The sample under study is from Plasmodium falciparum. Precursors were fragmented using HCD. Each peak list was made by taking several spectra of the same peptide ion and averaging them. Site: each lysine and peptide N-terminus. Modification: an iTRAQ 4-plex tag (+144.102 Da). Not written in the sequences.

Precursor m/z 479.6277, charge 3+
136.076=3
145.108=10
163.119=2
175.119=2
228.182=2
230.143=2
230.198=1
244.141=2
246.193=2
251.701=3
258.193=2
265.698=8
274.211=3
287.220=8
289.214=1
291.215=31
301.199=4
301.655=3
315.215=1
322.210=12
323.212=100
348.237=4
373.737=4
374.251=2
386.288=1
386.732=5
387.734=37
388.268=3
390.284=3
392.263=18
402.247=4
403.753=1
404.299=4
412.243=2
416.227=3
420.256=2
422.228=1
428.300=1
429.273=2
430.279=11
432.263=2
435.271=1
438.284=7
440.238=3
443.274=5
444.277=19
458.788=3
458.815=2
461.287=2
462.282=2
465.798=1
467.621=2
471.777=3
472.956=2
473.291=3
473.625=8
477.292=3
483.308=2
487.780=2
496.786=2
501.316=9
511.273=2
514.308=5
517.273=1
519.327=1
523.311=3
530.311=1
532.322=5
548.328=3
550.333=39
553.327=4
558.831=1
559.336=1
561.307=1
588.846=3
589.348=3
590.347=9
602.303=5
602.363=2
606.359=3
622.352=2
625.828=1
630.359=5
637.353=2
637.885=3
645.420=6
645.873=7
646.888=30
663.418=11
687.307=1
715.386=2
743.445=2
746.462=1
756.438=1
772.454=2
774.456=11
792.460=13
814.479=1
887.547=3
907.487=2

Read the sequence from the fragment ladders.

Precursor neutral mass is 1435.861 Da (m/z 479.6277, charge state 3+).

Stepping through the y ions from the C-terminus, beginning from water plus a proton (19.018):
y1 291.215: +272.197 = K(+144.10)
y2 392.263: +101.048 = T
y4 550.333: +158.070 = a gap that could be A + S, or G + T
y5 663.418: +113.085 = L/I
y6 792.460: +129.042 = E
y7 907.487: +115.027 = D
Final y -> MH+: 529.38 = a gap that could be K(+144.10) + L/I, after taking off the terminal +144.10

Stepping through the b ions from the N-terminus, beginning from a proton (1.007):
b1 258.193: +257.186 = L/I with the terminal +144.10
b3 645.420: +387.227 = a gap that could be D + K(+144.10)
b4 774.456: +129.036 = E
b5 887.547: +113.091 = L/I

From b 258.193, y 907.487 and the neutral mass: 272.20 = K(+144.10)

These steps get as far as LKDEL<158.070>TK, leaving the gaps open. I and L are not distinguished.

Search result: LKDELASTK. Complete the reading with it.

- AS: calculated 158.069, observed 158.070
The peptide's calculated mass is 1435.861 Da.

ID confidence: confident, 99%
Peak assignments:
cleaved tag 145.108
a(1) 230.198
b(1) 258.193
b(2) 2+ 265.698
y(1) 291.215
b(3) 2+ 323.212
y(2)-H2O 374.251
b(4) 2+ 387.734
y(2) 392.263
b(5)-H2O 2+ 435.271
b(5) 2+ 444.277
y(3)-H2O 461.287
prec-H2O 3+ 473.625
b(7)-H2O 2+ 514.308
internal KDE 517.273
b(7) 2+ 523.311
y(4)-H2O 532.322
y(4) 550.333
y(8) 2+ 590.347
internal KDEL 630.359
b(3) 645.420
y(5) 663.418
a(4) 746.462
b(4) 774.456
y(6) 792.460
b(5) 887.547
y(7) 907.487